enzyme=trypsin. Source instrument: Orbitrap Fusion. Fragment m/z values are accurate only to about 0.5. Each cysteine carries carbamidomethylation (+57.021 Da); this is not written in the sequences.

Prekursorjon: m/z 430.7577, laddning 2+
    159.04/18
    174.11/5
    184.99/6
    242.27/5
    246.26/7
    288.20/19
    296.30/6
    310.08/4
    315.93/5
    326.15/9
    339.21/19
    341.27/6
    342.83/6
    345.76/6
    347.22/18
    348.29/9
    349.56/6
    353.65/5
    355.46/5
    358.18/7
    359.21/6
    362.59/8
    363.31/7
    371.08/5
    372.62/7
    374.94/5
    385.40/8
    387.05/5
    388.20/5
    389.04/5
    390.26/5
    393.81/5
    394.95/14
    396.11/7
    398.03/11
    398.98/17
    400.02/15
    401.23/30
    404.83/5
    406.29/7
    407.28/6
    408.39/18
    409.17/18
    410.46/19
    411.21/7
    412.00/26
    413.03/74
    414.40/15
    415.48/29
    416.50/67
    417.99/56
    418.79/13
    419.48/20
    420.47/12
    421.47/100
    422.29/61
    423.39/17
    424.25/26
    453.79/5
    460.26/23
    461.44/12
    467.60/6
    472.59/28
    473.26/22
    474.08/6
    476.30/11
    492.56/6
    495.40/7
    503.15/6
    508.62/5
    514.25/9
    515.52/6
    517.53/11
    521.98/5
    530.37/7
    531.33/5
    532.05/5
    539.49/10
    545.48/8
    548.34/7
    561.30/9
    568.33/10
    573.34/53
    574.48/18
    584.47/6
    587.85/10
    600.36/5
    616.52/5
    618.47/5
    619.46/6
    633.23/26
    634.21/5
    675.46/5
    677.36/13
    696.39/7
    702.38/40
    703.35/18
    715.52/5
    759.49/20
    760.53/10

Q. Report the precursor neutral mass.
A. 859.501 Da; that is (m/z − 1.00728) times 2.

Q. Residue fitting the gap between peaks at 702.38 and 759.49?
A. The residue mass of glycine (G) is 57.02, which matches the gap of 57.11.

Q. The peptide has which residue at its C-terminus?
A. K, that is, lysine.

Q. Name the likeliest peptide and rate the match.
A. TGELLTVK - 99%

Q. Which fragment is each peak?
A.
* 159.04 = b(2)
* 246.26 = y(2)
* 288.20 = b(3)
* 347.22 = y(3)
* 401.23 = b(4)
* 421.47 = p-H2O²⁺
* 460.26 = y(4)
* 514.25 = b(5)
* 573.34 = y(5)
* 574.48 = y(5) M+1
* 696.39 = b(7)-H2O
* 702.38 = y(6)
* 703.35 = y(6) M+1
* 759.49 = y(7)
* 760.53 = y(7) M+1

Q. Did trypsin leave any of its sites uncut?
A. There are none.

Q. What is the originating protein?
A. Large ribosomal subunit protein bL9c (KP509_04G054000, A0A8T2UX29), residues 66 to 73.

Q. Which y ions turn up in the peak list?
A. y2, y3, y4, y5, y6 and y7.

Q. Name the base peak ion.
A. mz=421.47; ion=p-H2O²⁺; description=the whole peptide after loss of water